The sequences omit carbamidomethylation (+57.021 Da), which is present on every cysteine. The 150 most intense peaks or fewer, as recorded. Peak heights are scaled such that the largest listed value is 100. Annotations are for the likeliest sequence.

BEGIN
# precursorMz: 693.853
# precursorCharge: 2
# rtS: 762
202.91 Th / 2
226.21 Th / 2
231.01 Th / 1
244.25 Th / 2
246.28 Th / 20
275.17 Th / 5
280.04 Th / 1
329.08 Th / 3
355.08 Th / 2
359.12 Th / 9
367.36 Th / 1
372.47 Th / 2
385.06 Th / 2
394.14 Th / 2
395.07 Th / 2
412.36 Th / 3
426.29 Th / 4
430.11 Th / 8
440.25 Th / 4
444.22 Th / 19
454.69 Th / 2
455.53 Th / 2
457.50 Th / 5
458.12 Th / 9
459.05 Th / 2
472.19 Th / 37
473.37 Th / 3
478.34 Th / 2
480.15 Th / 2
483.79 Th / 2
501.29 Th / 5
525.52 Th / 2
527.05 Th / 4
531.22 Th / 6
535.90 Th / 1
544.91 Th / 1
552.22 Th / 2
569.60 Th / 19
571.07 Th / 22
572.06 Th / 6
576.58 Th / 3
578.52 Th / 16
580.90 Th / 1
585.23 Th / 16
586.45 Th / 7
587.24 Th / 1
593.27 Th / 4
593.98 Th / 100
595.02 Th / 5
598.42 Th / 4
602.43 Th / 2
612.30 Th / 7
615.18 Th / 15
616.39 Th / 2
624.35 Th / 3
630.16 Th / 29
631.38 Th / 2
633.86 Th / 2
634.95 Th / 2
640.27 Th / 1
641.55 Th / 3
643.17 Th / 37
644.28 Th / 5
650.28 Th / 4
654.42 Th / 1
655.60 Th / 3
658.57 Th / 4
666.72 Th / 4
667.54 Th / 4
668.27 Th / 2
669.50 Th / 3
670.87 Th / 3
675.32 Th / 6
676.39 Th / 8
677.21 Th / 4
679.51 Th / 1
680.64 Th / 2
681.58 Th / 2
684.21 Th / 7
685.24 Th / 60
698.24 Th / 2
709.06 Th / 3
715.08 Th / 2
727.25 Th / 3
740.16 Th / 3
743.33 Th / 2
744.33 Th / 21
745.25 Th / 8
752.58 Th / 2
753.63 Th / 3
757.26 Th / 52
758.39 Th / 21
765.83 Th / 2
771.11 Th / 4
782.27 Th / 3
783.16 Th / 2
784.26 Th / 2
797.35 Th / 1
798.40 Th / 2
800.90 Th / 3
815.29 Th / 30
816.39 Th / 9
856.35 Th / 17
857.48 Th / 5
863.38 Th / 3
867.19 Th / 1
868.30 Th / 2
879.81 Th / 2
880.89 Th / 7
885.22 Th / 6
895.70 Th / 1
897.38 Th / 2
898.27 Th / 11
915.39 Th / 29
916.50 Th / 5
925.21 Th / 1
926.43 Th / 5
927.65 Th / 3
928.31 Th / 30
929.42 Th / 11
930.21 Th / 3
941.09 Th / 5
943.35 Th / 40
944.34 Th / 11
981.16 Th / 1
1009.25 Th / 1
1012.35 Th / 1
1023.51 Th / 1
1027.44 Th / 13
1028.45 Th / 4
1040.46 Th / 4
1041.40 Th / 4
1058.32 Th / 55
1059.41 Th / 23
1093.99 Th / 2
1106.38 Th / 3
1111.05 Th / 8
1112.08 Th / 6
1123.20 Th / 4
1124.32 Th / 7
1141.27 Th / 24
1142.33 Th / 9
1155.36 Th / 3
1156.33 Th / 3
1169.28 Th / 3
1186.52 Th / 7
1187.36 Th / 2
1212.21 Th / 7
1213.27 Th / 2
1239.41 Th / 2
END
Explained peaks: y4 at 472.19, y6 +GN at 643.17, y7 +N at 757.26, y8 +V at 856.35, y9 +S at 943.35, y10 +D at 1058.32, y11 +K at 1186.52, y11^2 at 593.98, b3 +SLK at 329.08, b4 +D at 444.22, b5 +S at 531.22, b6 +V at 630.16, b7 +N at 744.33, b9 +GN at 915.39, b9^2 at 458.12, y10-18 at 1040.46, y10-17 at 1041.40, b6-18 at 612.30, b7-17 at 727.25, b9-18 at 897.38, b9-17 at 898.27, precursor-18^2 at 685.24, y4+i at 473.37, y6+i at 644.28, b7+i at 745.25, y7+i at 758.39, y8+i at 857.48, b9+i at 916.50, y9+i at 944.34, y10+i at 1059.41, y11+i at 1187.36
Candidate: SLKDSVNGNPEAR [99%]
Modified residues: none; Formula: C56H95N19O22; Matched intensity: 53%; Backbone bonds with an ion: 7 of 12; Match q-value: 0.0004; Species: Trichococcus patagoniensis; Neutral mass: 1385.691 Da

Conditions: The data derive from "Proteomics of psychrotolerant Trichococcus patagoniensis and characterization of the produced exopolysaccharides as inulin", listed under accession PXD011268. Origin (species): Trichococcus patagoniensis. Proteins were digested with trypsin. The measurements used LTQ Orbitrap as the mass spectrometer and CID for fragmentation. MS2 resolution: low (0.5 m/z tolerance).